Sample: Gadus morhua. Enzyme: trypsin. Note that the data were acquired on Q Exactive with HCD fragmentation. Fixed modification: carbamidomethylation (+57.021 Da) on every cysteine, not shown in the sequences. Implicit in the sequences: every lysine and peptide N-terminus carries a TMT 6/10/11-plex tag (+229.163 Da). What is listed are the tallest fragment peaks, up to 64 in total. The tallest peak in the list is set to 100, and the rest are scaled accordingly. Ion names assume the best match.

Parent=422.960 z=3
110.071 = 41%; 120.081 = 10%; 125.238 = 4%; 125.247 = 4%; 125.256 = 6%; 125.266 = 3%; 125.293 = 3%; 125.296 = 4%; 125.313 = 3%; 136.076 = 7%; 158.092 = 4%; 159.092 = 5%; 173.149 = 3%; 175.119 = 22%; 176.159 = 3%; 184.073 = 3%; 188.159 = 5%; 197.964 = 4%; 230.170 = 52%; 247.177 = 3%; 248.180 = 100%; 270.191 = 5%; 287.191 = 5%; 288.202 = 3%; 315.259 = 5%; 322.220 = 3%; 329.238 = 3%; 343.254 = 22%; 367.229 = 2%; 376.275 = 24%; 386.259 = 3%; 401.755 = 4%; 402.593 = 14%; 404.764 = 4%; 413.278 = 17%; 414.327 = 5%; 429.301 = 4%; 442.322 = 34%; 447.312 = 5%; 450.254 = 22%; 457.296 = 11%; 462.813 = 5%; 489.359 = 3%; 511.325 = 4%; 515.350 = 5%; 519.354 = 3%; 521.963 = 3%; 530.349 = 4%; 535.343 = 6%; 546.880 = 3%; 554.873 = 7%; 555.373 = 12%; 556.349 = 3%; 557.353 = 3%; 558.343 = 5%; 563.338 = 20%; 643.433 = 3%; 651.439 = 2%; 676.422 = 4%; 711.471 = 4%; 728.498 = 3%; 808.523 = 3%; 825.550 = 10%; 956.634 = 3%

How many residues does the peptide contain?
A total of 7 residues.

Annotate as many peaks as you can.
158.092 is y1-NH3; 175.119 is y1; 230.170 is tag ion; 315.259 is a1; 343.254 is b1; 404.764 is y5-NH3^2; 413.278 is y5^2; 414.327 is a2; 442.322 is b2; 462.813 is y6^2; 515.350 is y2-NH3; 546.880 is b6^2; 651.439 is PPVK internal; 711.471 is y4-NH3; 728.498 is y4; 808.523 is y5-NH3; 825.550 is y5

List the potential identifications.
LVPPVKR
How sure: 95%

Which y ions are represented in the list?
y1, y4, y5 and y6.

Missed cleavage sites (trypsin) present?
1, C-terminal to K6.

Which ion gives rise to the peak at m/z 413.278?
It is y5^2 at m/z 413.278: the last 5 residues (PPVKR), charge 2+.